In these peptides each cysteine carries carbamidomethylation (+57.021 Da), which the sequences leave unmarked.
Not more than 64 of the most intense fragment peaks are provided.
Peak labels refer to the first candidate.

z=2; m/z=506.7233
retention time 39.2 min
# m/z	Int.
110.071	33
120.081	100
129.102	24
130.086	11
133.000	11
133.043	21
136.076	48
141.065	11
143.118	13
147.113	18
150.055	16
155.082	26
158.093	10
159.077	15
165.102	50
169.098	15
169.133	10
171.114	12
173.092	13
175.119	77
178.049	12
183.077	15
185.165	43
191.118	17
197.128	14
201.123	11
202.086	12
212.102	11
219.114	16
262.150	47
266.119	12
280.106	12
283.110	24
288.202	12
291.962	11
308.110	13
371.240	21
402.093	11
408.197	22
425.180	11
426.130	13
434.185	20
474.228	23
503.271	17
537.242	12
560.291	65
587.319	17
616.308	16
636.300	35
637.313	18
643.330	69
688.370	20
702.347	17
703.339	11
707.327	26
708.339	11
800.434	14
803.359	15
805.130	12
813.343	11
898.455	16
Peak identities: 175.12 y1 | 136.08 immonium Y | 262.15 y2 | 283.11 a2 | 474.23 y4 | 587.32 y5 | 702.35 y6 | 426.13 b3 | 158.09 y1-NH3
Assignment: M[Oxidation]YDLPDSR - near certain, 99%
Calculated mass: 1011.4331 Da; Precursor error: -1.1 ppm; Explained intensity: 21%; Protein: Tryptophan synthase beta chain (trpB, Q1LKI2); Position in protein: 11-18; Organism: Cupriavidus metallidurans; Order not shown by the fragments: M1-Y2, P5-D6

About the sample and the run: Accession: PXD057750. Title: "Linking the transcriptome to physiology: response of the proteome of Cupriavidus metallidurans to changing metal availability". Sample from Cupriavidus metallidurans CH34. Sample conditions: medium: Tris-buffered mineral salt medium with sodium gluconate. Digestion: trypsin. These are HCD spectra acquired on Orbitrap Exploris 480.